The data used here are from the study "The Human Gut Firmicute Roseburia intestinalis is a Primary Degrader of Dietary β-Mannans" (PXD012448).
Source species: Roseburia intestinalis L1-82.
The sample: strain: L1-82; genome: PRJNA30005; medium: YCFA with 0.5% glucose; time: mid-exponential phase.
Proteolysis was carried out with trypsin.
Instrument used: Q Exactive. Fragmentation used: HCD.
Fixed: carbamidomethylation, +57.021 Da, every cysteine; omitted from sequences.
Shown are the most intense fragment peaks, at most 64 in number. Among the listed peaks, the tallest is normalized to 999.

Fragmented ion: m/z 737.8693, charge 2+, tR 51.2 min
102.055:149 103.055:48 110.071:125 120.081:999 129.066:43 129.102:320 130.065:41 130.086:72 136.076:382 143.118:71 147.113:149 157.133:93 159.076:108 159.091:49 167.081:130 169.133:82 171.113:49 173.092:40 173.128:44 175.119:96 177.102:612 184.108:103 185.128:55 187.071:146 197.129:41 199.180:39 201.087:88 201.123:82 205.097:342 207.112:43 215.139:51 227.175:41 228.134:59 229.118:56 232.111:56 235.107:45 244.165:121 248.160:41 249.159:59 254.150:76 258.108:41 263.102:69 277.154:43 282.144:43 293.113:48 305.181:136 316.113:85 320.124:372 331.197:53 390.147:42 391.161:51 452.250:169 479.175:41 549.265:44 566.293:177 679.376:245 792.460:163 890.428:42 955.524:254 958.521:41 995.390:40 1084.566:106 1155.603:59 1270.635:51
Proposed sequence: GFDAEYILNFGTK (prob. 99%)
Chemical formula: C69H99N15O21; Cleavages seen: 11 of 12; Source protein: NAD-dependent protein deacetylase (cobB, C7G9A6); Species: Roseburia intestinalis; Residues the ladder does not order: G1-F2
Ion assignments: Imm-E (102.055); Imm-F (120.081); y1-H2O (129.102); y1-NH3 (130.086); Imm-Y (136.076); y1 (147.113); GT internal (159.076); AE-CO internal (173.092); a2 (177.102); DA internal (187.071); IL-CO internal (199.180); AE internal (201.087); b2 (205.097); IL internal (227.175); LN internal (228.134); FD-CO internal (235.107); y2 (248.160); YI-CO internal (249.159); FD internal (263.102); YI internal (277.154); EY internal (293.113); y3 (305.181); DAE internal (316.113); b3 (320.124); b4 (391.161); y4 (452.250); DAEY internal (479.175); y5-NH3 (549.265); y5 (566.293); y6 (679.376); y7 (792.460); y8 (955.524); y9 (1084.566); y10 (1155.603); y11 (1270.635)